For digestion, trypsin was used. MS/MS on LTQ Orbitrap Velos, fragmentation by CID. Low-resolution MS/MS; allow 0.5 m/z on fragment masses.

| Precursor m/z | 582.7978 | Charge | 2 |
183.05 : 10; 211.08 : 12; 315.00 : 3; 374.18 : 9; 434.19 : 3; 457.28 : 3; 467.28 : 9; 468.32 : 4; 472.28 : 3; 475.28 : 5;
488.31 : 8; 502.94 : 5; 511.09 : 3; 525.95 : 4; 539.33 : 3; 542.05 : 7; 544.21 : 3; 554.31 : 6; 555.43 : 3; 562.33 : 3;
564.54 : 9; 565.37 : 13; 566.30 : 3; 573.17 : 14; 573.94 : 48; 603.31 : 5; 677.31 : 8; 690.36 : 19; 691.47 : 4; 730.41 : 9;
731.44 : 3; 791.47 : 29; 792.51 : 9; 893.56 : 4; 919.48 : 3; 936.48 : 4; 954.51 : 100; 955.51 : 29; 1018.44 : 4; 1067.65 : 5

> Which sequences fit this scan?
PIYTSDQNVK
Est. probability: 0.99

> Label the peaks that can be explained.
488.31 -> y4, 603.31 -> y5, 690.36 -> y6, 791.47 -> y7, 954.51 -> y8, 1067.65 -> y9, 211.08 -> b2, 374.18 -> b3, 475.28 -> b4, 562.33 -> b5, 677.31 -> b6, 919.48 -> b8, 1018.44 -> b9, 936.48 -> y8-H2O, 457.28 -> b4-H2O, 544.21 -> b5-H2O, 183.05 -> a2, 573.94 -> parent-H2O++, 691.47 -> y6 isotope, 792.51 -> y7 isotope, 955.51 -> y8 isotope

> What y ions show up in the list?
y4, y5, y6, y7, y8 and y9.